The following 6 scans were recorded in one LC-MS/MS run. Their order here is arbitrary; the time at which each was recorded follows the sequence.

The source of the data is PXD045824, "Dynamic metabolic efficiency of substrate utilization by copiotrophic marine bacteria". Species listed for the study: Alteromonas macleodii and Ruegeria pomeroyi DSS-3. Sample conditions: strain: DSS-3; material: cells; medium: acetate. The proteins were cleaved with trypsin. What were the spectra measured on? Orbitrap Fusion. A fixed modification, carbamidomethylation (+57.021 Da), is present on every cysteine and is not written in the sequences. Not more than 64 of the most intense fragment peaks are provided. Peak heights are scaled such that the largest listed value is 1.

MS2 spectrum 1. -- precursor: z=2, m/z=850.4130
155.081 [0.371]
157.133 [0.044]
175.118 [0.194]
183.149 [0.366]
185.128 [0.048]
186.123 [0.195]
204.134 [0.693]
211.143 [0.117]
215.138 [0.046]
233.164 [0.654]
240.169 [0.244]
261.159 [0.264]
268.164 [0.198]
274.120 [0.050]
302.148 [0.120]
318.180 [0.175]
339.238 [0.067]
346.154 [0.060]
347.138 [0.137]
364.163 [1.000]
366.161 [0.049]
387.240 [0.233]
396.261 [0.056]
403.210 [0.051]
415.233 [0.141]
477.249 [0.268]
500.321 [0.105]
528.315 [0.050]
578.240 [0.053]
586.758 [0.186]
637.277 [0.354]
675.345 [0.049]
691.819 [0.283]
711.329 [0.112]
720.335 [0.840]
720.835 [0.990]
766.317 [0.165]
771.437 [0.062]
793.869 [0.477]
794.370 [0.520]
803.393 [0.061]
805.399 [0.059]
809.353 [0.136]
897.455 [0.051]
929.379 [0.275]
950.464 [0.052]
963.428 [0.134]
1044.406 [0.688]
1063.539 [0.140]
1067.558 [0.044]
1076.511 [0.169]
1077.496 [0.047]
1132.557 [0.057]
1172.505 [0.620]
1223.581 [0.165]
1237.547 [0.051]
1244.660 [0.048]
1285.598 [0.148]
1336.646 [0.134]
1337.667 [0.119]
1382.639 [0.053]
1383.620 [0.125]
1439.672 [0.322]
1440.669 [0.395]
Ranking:
  IFGPIKDYECLCGK - 99%
Annotated peaks:
ion	m/z
internal GP	155.08
internal PI-CO	183.15
y2-H2O	186.12
y2	204.13
internal PI	211.14
a2	233.16
b2	261.16
internal GPI	268.16
internal CL	274.12
internal FGP	302.15
b3	318.18
internal PIK	339.24
y3-H2O	346.15
y3-NH3	347.14
y3	364.16
a4	387.24
internal GPIK	396.26
b4	415.23
y4	477.25
a5	500.32
b5	528.32
y9-NH3 2+	578.24
y9 2+	586.76
y5	637.28
y11 2+	691.82
y12-H2O 2+	711.33
y12 2+	720.34
y12 2+ isotope	720.84
y6	766.32
b7	771.44
y13 2+	793.87
y13 2+ isotope	794.37
y7	929.38
y8	1044.41
b9	1063.54
y9	1172.51
b10	1223.58
y10	1285.60
b11	1336.65
y11	1382.64
y12	1439.67
y12 isotope	1440.67
Eluted at 91.1 min

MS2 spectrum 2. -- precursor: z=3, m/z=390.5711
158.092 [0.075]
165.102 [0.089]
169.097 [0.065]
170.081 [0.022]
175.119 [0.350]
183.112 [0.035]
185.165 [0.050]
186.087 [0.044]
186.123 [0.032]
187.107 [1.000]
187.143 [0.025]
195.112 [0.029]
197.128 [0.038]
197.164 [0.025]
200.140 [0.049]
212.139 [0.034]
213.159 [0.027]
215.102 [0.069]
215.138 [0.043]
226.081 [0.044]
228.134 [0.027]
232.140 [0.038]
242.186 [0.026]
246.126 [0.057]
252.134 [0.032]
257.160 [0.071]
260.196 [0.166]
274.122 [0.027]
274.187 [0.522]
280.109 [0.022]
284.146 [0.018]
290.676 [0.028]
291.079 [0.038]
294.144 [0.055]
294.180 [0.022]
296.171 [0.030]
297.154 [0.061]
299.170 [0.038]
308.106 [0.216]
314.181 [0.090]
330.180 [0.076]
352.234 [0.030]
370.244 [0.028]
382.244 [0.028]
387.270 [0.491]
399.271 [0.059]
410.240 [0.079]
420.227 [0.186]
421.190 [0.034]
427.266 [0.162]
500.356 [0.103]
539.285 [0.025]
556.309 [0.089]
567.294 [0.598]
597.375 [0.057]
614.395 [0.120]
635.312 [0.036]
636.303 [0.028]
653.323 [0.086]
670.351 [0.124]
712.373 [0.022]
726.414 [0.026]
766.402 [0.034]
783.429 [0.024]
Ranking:
  KGQLENLLVR - 99%
Annotated peaks:
ion	m/z
y1-NH3	158.09
b2-NH3	169.10
y1	175.12
internal LV-CO	185.17
internal GQ	186.09
b2	186.12
internal NL-CO	200.14
internal LV	213.16
internal NL	228.13
y2-NH3	257.16
y2	274.19
b3-H2O	296.17
b3-NH3	297.15
internal GQL	299.17
b3	314.18
y3-NH3	370.24
y3	387.27
a4	399.27
b4-NH3	410.24
b4	427.27
y4	500.36
b5-NH3	539.29
b5	556.31
y5-NH3	597.38
y5	614.40
b6-NH3	653.32
b6	670.35
y6-NH3	726.41
b7-NH3	766.40
b7	783.43
Eluted at 77.0 min

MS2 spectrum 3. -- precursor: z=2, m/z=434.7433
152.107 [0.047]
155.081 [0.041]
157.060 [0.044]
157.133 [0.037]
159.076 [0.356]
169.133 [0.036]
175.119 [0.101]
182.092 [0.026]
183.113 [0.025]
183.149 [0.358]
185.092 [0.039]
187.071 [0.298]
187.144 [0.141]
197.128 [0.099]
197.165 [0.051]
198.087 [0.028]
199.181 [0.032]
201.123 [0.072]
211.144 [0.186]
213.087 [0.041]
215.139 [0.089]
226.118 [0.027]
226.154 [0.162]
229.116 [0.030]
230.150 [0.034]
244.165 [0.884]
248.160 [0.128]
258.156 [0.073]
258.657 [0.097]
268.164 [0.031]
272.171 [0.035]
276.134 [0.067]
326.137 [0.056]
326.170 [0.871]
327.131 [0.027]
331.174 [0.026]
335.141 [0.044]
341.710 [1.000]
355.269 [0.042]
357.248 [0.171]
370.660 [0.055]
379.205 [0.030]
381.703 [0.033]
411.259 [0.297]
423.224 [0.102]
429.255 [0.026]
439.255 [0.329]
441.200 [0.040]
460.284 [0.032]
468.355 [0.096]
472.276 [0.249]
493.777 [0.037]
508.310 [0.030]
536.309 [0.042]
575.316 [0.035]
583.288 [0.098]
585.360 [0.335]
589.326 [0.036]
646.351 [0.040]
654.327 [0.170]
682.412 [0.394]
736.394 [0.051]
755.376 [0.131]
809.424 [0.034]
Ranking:
  ADPLDIPK - 99%
Annotated peaks:
ion	m/z
a2	159.08
internal PL-CO	183.15
internal DP-CO	185.09
b2	187.07
internal LD-CO	201.12
internal PL	211.14
internal DP	213.09
y2-H2O	226.15
internal LD	229.12
y2	244.17
internal DPL	326.17
y6 2+	341.71
y3	357.25
internal PLDI	439.26
internal DPLD	441.20
y4	472.28
internal PLDIP	536.31
y5	585.36
y6	682.41
Eluted at 68.9 min

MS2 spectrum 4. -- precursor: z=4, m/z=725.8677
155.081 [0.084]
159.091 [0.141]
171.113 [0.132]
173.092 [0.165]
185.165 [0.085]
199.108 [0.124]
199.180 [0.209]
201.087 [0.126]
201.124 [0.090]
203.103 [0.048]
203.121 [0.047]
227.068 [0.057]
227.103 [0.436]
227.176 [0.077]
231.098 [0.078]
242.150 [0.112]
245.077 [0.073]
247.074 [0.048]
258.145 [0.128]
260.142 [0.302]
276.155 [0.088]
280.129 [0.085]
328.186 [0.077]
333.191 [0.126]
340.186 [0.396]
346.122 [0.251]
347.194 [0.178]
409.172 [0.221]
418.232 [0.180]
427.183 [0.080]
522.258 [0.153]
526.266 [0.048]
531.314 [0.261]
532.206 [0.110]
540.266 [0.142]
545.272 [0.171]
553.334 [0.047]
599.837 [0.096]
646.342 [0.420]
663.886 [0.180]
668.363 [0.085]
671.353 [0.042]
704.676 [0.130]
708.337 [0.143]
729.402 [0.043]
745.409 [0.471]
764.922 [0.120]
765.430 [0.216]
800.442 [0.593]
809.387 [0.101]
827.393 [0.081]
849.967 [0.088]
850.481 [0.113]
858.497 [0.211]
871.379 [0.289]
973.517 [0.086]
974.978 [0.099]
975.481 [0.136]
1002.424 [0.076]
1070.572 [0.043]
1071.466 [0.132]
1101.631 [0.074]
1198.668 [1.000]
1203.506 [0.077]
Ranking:
  EAPELWTEDMVAAMKPGSVIVDLAAEK - 99%
Annotated peaks:
ion	m/z
internal PG	155.08
imm W	159.09
internal VA	171.11
a2	173.09
internal PE-CO	199.11
b2	201.09
internal TE-CO	203.10
internal ED-H2O	227.07
internal PE	227.10
internal TE	231.10
internal VAA	242.15
internal ED	245.08
internal DM	247.07
y2-H2O	258.15
internal MK	260.14
y2	276.16
b3-H2O	280.13
internal IVD	328.19
internal PEL	340.19
internal TED	346.12
y3	347.19
b4-H2O	409.17
y4	418.23
b4	427.18
b5-H2O	522.26
internal PELW	526.27
y5	531.31
internal WTED	532.21
b5	540.27
internal PGSVIV	553.33
y12 2+	599.84
y6	646.34
y13 2+	663.89
b6-H2O	708.34
y14 2+	729.40
y7	745.41
y15 2+	764.92
y15 2+ isotope	765.43
y16 2+	800.44
b7-H2O	809.39
b7	827.39
y8	858.50
b9	1071.47
y12	1198.67
Eluted at 138.2 min

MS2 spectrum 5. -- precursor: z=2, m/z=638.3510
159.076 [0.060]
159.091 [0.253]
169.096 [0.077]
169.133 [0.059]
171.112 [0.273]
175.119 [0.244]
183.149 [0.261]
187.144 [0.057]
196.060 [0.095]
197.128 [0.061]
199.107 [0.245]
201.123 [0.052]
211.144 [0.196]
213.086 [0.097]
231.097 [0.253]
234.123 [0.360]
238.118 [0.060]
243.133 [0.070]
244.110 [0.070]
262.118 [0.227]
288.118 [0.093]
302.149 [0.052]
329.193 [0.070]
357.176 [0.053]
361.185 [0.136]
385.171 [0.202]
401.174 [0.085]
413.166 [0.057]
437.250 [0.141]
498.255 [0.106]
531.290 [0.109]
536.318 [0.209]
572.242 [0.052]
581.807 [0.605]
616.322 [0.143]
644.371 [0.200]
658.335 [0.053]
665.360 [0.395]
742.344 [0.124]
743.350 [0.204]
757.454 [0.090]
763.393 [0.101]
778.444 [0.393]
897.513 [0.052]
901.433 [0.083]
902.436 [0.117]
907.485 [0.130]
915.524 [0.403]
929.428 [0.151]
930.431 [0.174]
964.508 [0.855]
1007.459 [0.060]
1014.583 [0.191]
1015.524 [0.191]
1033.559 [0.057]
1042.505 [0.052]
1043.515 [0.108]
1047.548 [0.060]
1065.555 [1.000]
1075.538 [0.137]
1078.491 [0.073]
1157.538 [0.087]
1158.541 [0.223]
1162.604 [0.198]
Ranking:
  LPTGEIEVYVR - 99%
Annotated peaks:
ion	m/z
internal TG	159.08
internal PT-CO	171.11
y1	175.12
a2	183.15
internal PT	199.11
b2	211.14
internal EI	243.13
internal TGE	288.12
internal PTGE	385.17
y3	437.25
b5	498.26
y4	536.32
y10 2+	581.81
y5	665.36
y6	778.44
y7	907.49
y8	964.51
y9-H2O	1047.55
y9	1065.56
y10	1162.60
Eluted at 90.7 min

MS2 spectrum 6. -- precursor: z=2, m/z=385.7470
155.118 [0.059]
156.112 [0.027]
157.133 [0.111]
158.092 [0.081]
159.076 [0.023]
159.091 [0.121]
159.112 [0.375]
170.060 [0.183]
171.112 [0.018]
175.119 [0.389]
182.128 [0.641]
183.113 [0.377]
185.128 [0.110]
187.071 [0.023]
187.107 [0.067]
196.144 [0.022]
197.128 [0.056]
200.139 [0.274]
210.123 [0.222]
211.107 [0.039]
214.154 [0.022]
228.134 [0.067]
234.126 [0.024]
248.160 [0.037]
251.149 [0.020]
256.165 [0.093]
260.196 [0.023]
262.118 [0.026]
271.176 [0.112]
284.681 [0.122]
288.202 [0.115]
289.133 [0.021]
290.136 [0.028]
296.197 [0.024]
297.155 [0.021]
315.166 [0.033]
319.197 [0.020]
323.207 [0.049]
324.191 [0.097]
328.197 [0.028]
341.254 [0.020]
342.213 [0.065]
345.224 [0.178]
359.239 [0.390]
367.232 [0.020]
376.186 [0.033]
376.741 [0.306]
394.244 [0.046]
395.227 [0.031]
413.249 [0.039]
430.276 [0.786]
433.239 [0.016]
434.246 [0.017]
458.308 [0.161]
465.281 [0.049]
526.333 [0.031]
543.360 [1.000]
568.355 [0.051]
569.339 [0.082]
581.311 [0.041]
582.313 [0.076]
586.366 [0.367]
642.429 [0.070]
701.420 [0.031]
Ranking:
  QVLAAIR - 98%
Annotated peaks:
ion	m/z
internal LA-CO	157.13
y1-NH3	158.09
y1	175.12
internal LA	185.13
a2	200.14
b2-H2O	210.12
b2-NH3	211.11
b2	228.13
internal LAA	256.17
y2-NH3	271.18
y2	288.20
b3-H2O	323.21
b3-NH3	324.19
y3-NH3	342.21
y3	359.24
p-H2O 2+	376.74
b4-H2O	394.24
b4-NH3	395.23
y4-NH3	413.25
y4	430.28
b5-H2O	465.28
y5-NH3	526.33
y5	543.36
y6	642.43
Probably co-isolated: SVQIGIR (2+, m/z 386.74): b2 187.11, b3 315.17, y3 345.22, y4 458.31, y5 586.37
Eluted at 57.9 min